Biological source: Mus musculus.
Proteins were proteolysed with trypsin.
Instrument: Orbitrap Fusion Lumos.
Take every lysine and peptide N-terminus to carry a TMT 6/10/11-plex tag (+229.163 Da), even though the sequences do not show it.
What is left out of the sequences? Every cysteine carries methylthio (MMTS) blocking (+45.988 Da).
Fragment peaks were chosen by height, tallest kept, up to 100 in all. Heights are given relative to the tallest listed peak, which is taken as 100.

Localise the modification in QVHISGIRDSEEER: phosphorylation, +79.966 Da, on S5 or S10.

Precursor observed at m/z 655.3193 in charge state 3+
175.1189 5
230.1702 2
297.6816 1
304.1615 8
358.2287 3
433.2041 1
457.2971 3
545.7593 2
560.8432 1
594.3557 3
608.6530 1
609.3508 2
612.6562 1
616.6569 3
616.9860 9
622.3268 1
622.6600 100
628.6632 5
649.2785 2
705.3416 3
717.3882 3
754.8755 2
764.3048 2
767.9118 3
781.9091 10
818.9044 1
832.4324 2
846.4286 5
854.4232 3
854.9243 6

When tested against y9 2+ at 545.7593, y5 at 649.2785 and y6 at 764.3048, the placement at S5 holds and the placement at S10 does not. The site turns out to be S5: QVHIS(+79.97)GIRDSEEER.

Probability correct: 99%
Fragment matches:
ion	m/z
y1 +R	175.1189
y2 +E	304.1615
y3 +E	433.2041
y5 +SE	649.2785
y6 +D	764.3048
y9 2+ +GIR	545.7593
b1 +Q	358.2287
b2 +V	457.2971
b3 +H	594.3557
b3 2+	297.6816
y12-H3PO4 2+	705.3416
y13-H3PO4 2+	754.8755
b9-H3PO4 2+	609.3508
b11-H3PO4 2+	717.3882
b12-H3PO4 2+	781.9091
b13-H3PO4 2+	846.4286
precursor-H3PO4 3+	622.6600
intact tag	230.1702